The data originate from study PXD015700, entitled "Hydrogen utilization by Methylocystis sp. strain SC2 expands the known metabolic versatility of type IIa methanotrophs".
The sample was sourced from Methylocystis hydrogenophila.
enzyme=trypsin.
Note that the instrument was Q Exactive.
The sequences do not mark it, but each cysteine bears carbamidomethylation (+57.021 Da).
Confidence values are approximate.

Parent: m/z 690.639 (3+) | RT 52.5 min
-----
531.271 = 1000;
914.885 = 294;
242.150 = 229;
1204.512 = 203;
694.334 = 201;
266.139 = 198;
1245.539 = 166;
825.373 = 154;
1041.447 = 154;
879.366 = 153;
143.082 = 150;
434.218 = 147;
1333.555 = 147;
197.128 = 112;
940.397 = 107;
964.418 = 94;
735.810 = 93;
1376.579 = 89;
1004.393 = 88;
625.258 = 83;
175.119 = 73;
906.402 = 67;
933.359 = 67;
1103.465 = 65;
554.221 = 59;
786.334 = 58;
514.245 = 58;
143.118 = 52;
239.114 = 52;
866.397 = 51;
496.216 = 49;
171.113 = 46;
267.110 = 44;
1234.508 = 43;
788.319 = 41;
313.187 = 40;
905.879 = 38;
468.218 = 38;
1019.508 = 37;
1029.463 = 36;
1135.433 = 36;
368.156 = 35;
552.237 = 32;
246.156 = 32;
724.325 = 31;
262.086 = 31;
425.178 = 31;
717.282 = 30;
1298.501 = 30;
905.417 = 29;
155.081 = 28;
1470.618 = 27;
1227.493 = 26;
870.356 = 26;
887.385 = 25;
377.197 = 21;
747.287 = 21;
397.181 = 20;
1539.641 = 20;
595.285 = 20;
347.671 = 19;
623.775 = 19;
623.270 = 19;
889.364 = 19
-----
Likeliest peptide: AAVAGETHEYTDMYPGMAR - 0.99
Modified residues: none; Chemical formula: C88H132N24O30S2; Calculated monoisotopic mass: 2068.8983 Da; Intensity explained: 80%; Cleavages seen: 16 of 18; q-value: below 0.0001
Peak assignments:
b2: 143.082
AV-CO internal: 143.118
PG internal: 155.081
AV internal: 171.113
y1: 175.119
TH internal: 239.114
b3: 242.150
y2: 246.156
y5++: 266.139
HE internal: 267.110
b4: 313.187
y6++: 347.671
ETH internal: 368.156
y3: 377.197
GETH internal: 425.178
y4: 434.218
y5-NH3: 514.245
y5: 531.271
b12++: 623.270
b12++ isotope: 623.775
y6: 694.334
y12++: 735.810
y13++: 786.334
y7: 825.373
b9: 866.397
y15-H2O++: 870.356
y15++: 879.366
y16-H2O++: 905.879
y16++: 914.885
y8: 940.397
y17++: 964.418
b10: 1029.463
y9: 1041.447
y10: 1204.512
b12: 1245.539
y11: 1333.555
b13: 1376.579
y12: 1470.618
b14: 1539.641